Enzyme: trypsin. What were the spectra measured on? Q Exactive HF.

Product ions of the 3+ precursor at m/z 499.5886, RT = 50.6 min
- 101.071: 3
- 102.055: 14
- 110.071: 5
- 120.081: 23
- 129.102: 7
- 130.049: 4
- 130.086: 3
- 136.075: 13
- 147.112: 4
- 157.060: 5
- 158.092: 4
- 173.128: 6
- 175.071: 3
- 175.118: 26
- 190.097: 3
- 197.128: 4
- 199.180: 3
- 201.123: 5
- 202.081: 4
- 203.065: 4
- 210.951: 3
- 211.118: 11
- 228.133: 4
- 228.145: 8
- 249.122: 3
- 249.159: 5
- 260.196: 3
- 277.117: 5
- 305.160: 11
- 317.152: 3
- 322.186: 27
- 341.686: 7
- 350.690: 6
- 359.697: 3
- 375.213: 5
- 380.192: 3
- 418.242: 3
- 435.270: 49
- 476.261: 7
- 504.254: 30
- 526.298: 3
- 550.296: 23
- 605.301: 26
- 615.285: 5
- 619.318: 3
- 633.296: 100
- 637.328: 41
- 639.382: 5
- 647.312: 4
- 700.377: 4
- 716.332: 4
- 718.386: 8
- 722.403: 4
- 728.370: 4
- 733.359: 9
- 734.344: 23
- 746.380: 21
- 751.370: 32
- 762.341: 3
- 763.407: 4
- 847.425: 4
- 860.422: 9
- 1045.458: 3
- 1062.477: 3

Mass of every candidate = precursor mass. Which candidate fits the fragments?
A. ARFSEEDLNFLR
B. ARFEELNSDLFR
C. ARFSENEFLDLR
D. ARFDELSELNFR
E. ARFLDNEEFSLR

ARFEELNSDLFR, labeled B.

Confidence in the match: 0.99
Annotation: y1 = 175.118, y2 = 322.186, y3 = 435.270, y4 = 550.296, y5 = 637.328, y6 = 751.370, b2 = 228.145, b3 = 375.213, b4 = 504.254, b5 = 633.296, b5²⁺ = 317.152, b6 = 746.380, b7 = 860.422, b9 = 1062.477, y1-NH3 = 158.092, y2-NH3 = 305.160, y3-NH3 = 418.242, y5-H2O = 619.318, y6-H2O = 733.359, y6-NH3 = 734.344, y7-NH3 = 847.425, b2-NH3 = 211.118, b5-H2O = 615.285, b6-H2O = 728.370, b9-NH3 = 1045.458, a4 = 476.261, a5 = 605.301, a6 = 718.386, internal SD-CO = 175.071, internal NS = 202.081, internal SD = 203.065, internal LN = 228.133, internal FE-CO = 249.122, internal FE = 277.117, imm(E) = 102.055, imm(F) = 120.081